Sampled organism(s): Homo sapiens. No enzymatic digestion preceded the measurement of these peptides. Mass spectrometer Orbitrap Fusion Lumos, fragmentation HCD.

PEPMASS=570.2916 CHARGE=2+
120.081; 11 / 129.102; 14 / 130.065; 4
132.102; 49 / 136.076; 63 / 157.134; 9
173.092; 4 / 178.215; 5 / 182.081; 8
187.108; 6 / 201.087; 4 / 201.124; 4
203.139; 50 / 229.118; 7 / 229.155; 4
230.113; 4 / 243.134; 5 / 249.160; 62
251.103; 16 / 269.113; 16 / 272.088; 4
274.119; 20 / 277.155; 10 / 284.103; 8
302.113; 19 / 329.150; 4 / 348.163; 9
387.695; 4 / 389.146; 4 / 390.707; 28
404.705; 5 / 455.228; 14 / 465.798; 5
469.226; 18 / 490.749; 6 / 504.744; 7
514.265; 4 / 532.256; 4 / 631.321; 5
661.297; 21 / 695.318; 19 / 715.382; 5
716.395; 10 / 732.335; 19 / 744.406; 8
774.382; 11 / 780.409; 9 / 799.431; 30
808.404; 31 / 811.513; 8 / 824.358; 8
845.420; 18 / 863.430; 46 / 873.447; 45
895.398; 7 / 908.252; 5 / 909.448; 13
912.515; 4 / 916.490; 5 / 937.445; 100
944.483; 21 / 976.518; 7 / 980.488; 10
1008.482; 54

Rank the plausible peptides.
YIM(+15.99)RDLEAL
Match confidence: near certain, 99%

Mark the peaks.
132.10 (y1) | 136.08 (immonium Y) | 173.09 (internal EA-28) | 201.09 (internal EA) | 201.12 (internal DL-28) | 203.14 (y2) | 229.12 (internal DL) | 243.13 (internal LE) | 249.16 (a2) | 277.16 (b2) | 348.16 (b5^2) | 404.71 (b6^2) | 469.23 (b7^2) | 504.74 (b8^2) | 514.27 (internal RDLE) | 532.26 (internal IM(+15.99)RD) | 631.32 (b5-64) | 695.32 (b5) | 716.40 (y6) | 744.41 (b6-64) | 780.41 (a6) | 799.43 (y7-64) | 808.40 (b6) | 845.42 (y7-18) | 863.43 (y7) | 873.45 (b7-64) | 909.45 (a7) | 912.52 (y8-64) | 937.45 (b7) | 944.48 (b8-64) | 976.52 (y8) | 980.49 (a8) | 1008.48 (b8)

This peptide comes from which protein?
Phosphoglucomutase-like protein 5 (PGM5, Q15124), residues 445 to 453.